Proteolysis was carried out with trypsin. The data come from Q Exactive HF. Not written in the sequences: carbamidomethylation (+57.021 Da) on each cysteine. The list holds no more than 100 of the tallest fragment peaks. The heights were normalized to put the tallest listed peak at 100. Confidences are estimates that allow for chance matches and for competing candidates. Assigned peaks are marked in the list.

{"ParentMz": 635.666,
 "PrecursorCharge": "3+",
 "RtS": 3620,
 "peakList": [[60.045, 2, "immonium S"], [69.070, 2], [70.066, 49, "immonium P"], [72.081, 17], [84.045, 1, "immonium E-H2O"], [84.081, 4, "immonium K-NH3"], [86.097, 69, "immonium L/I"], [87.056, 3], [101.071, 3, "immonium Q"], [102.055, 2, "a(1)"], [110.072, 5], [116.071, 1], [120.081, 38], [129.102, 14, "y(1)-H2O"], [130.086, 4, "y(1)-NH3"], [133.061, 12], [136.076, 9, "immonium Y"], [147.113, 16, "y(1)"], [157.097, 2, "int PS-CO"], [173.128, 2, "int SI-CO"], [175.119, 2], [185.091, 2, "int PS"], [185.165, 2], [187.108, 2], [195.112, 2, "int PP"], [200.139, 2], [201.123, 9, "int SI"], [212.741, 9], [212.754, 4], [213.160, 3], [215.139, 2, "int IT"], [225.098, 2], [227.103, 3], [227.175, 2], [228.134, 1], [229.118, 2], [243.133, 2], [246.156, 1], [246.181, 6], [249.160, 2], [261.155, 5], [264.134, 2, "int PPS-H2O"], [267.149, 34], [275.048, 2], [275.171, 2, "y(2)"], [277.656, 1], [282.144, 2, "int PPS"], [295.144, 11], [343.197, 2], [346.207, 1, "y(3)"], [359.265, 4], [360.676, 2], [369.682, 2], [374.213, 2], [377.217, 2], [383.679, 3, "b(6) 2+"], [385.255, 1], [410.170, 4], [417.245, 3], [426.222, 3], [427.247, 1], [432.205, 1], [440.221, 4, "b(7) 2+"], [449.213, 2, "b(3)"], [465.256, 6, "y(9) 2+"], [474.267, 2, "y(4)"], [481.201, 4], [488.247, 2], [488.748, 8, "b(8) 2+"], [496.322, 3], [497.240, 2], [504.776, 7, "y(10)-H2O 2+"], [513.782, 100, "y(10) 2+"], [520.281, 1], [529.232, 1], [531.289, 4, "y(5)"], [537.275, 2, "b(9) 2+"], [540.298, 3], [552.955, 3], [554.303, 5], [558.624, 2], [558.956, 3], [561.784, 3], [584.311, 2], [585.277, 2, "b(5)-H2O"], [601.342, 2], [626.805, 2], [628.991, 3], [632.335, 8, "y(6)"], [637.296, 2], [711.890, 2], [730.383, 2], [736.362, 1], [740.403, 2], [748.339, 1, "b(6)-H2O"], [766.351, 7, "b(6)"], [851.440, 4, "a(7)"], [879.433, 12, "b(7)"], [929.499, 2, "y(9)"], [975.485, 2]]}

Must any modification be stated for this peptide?
No, nothing to report.

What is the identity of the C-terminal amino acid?
K (lysine).

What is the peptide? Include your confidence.
EYRPGYIPPSITGQAQK (high, 99%)
Likely co-fragmented peptide: FFDSNYHIVK (2+, m/z 635.32): 246.181 (y(2)); 295.144 (b(2)); 359.265 (y(3)); 410.170 (b(3)); 496.322 (y(4)); 975.485 (y(8))